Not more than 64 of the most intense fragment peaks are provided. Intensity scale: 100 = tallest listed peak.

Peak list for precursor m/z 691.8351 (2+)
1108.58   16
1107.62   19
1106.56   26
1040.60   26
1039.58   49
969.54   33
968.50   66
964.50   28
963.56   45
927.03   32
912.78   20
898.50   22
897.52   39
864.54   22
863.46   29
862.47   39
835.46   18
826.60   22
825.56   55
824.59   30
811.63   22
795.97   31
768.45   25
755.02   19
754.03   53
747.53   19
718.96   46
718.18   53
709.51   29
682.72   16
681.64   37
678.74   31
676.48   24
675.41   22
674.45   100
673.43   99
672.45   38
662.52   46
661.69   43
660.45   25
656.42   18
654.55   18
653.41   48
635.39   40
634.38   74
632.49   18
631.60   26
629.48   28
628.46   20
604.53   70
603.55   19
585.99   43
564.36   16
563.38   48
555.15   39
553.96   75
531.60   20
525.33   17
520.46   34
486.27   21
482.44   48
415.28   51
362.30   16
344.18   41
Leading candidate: (fo)-ALMAAEDKYSQK - 80%
Neutral mass: 1381.656 Da
Peak identities: b3 (344.18), y3 (362.30), b4 (415.28), b5 (486.27), y9++ (520.46), y4 (525.33), y10++ (585.99), y5 (653.41), y5 isotope (654.55), y6 (768.45), y7 (897.52), y7 isotope (898.50), y8 (968.50), y8 isotope (969.54), y9 (1039.58), y9 isotope (1040.60)

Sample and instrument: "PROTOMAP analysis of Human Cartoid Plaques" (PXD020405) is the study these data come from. Sample from Homo sapiens. Peptides were produced with trypsin as the protease. These are CID spectra. MS2 resolution: low (0.5 m/z tolerance).